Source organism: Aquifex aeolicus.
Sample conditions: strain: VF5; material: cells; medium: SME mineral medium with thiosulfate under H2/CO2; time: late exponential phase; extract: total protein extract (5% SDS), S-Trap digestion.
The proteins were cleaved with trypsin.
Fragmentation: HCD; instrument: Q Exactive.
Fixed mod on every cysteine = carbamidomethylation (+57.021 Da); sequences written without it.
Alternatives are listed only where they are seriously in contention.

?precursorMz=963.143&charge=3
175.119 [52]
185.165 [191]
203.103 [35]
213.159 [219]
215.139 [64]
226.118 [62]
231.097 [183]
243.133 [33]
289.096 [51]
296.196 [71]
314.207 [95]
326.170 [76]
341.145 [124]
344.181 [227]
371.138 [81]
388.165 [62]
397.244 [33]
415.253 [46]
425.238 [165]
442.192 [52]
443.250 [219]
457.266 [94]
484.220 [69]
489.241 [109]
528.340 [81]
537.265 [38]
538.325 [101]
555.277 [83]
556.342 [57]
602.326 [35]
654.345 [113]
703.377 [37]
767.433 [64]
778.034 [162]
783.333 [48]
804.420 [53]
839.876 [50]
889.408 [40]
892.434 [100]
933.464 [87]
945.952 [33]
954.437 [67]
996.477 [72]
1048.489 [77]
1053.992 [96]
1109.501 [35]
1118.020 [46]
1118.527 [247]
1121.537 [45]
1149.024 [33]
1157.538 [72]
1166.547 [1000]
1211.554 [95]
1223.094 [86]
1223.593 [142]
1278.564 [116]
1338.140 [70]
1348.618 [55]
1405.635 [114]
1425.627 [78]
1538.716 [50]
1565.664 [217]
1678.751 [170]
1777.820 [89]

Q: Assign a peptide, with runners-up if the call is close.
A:
1) VLTELPQDTLVICGHYDETTIGQER: very strong, 99%

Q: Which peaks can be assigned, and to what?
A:
- 175.12: y1
- 185.17: a2
- 203.10: int. TT
- 213.16: b2
- 215.14: int. LT
- 226.12: int. PQ
- 231.10: int. TE
- 243.13: int. EL
- 296.20: b3-H2O
- 314.21: b3
- 326.17: int. LTE-H2O
- 341.15: int. PQD
- 344.18: int. LTE
- 415.25: a4
- 425.24: b4-H2O
- 442.19: int. PQDT
- 443.25: b4
- 457.27: int. LTEL
- 489.24: y4
- 538.33: b5-H2O
- 555.28: int. PQDTL
- 602.33: y5
- 654.35: int. PQDTLV
- 703.38: y6
- 783.33: y13 2+
- 804.42: y7
- 839.88: y14 2+
- 889.41: y15 2+
- 933.46: y8
- 945.95: y16 2+
- 996.48: y17 2+
- 1048.49: y9
- 1053.99: y18 2+
- 1109.50: y19-NH3 2+
- 1118.02: y19 2+
- 1157.54: y20-H2O 2+
- 1166.55: y20 2+
- 1211.55: y10
- 1223.09: y21 2+
- 1223.59: y21 2+ iso1
- 1338.14: y23 2+
- 1348.62: y11
- 1405.64: y12
- 1565.66: y13
- 1678.75: y14
- 1777.82: y15

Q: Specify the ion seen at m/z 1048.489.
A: The peak at m/z 1048.489 is assigned to y9, which represents the last 9 residues (DETTIGQER), charge 1+.

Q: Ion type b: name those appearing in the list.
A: b2, b3 and b4.